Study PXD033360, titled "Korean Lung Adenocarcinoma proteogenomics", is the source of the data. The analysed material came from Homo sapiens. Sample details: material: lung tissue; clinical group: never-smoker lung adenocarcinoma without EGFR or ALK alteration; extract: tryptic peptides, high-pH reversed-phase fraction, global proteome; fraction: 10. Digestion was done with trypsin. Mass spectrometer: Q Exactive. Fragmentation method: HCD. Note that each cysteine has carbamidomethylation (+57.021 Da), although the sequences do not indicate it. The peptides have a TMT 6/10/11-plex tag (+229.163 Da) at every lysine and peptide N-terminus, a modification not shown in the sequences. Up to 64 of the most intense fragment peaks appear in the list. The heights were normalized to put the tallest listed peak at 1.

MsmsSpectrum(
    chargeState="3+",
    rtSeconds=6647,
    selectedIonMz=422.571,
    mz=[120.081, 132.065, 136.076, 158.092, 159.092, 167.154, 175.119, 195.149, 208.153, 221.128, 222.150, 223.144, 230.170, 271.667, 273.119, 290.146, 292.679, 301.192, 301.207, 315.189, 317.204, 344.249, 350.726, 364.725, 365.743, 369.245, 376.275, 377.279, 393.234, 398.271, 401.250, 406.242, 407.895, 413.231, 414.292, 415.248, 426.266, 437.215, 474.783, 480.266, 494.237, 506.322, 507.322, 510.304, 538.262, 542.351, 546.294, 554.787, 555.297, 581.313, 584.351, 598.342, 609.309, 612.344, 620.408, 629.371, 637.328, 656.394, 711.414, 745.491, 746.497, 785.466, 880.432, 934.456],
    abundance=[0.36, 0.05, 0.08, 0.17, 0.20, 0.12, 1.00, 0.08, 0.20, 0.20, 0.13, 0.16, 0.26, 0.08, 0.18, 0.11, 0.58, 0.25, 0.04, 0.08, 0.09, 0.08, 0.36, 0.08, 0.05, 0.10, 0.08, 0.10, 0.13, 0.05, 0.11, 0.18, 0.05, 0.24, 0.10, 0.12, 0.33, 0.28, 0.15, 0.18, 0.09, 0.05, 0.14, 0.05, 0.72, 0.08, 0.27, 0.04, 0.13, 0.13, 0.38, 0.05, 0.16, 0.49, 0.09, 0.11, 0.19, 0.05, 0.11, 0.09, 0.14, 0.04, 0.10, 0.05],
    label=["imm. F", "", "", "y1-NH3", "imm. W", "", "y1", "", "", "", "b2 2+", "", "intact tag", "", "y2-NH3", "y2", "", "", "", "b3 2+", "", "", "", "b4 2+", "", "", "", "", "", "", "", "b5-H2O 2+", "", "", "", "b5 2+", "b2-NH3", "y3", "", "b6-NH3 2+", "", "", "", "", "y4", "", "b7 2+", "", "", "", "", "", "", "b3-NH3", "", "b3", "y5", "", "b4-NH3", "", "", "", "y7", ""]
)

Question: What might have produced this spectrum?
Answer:
1. RGWVTFDR (99%)

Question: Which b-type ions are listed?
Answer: b2, b3, b4, b5 and b7.

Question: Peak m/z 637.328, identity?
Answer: The annotation at m/z 637.328 is y5, which stands for the last 5 residues (VTFDR), charge 1+.

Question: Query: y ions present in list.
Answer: y1, y2, y3, y4, y5 and y7.

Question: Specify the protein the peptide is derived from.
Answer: Serrate RNA effector molecule homolog (SRRT, Q9BXP5), residues 464 to 471.